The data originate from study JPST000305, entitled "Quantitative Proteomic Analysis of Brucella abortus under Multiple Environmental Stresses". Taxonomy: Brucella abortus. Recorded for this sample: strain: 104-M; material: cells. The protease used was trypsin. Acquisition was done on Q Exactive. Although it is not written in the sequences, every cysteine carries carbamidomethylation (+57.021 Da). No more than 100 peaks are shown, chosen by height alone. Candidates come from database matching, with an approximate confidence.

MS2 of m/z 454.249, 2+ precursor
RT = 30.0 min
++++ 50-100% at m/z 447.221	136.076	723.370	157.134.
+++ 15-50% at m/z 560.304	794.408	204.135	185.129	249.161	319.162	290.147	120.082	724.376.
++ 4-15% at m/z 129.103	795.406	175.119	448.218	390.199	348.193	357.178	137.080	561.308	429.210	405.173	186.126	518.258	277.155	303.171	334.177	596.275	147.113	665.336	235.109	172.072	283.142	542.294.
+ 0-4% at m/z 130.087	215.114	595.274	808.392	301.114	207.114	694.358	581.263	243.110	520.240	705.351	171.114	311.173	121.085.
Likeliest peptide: IAYIGADGK 0.99
Formula: C41H66N10O13; Monoisotopic mass: 906.4811 Da; Bonds covered: 8 of 8; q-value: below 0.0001; Source protein: Pyruvate kinase (pyk, Q57BD3); Residues: 467-475; Observed mass: 906.483 Da; Order not shown by the fragments: none
Fragment annotation: 129.103: y1-H2O; 130.087: y1-NH3; 136.076: imm Y; 137.080: imm Y M+1; 147.113: y1; 157.134: a2; 171.114: int. IG; 185.129: b2; 186.126: y2-H2O; 204.135: y2; 207.114: int. AY-CO; 235.109: int. AY; 249.161: int. YI-CO; 277.155: int. YI; 301.114: int. GADG; 319.162: y3; 334.177: int. YIG; 348.193: b3; 357.178: int. IGAD; 390.199: y4; 429.210: y5-H2O; 447.221: y5; 542.294: y6-H2O; 560.304: y6; 561.308: y6 M+1; 723.370: y7; 724.376: y7 M+1; 794.408: y8; 795.406: y8 M+1